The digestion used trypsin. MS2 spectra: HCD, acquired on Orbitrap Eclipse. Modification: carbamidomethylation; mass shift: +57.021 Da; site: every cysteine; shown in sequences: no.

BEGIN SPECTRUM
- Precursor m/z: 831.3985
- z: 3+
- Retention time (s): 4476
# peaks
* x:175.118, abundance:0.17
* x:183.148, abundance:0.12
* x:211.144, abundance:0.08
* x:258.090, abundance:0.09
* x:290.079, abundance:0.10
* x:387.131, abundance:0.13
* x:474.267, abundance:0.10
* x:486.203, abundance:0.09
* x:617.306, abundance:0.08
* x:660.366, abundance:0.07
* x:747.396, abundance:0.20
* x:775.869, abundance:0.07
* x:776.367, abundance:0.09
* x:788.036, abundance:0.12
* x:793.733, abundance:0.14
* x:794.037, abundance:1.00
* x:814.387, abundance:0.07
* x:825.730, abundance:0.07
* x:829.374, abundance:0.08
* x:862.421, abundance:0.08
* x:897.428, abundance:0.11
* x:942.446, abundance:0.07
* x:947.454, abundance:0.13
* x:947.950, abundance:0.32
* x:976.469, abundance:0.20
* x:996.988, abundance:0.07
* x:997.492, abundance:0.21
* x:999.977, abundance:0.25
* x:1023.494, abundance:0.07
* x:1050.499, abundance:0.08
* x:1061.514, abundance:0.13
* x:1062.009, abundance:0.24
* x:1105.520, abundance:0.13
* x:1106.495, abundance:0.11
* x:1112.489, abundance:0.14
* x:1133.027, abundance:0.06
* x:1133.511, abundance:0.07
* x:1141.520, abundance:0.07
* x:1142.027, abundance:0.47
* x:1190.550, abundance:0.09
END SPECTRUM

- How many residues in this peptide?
  A total of 22 residues.

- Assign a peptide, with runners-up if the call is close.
    LPCEVTELTTDKENDSSVAIDR (0.99)

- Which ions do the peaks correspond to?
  {"1062.009": "y19++ isotope", "747.396": "y7", "976.469": "y9", "175.118": "y1", "947.454": "y17++", "1061.514": "y19++", "387.131": "internal PCE", "1105.520": "y10", "183.148": "a2", "474.267": "y4", "486.203": "internal PCEV", "776.367": "y14++ isotope", "862.421": "y8", "829.374": "b7", "211.144": "b2", "617.306": "y11++", "1141.520": "y20++", "775.869": "y14++", "996.988": "y18++", "825.730": "p-NH3+++", "660.366": "y6"}

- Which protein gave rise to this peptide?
  DNA-directed RNA polymerase subunit (Polr1a, A0A9J7GIK1), residues 358 to 379; number of other genes with the same peptide: 1.

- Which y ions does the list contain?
  y1, y4, y6, y7, y8, y9, y10, y11, y14, y17, y18, y19 and y20.

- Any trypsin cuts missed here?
  The number of missed sites is 1: after K12.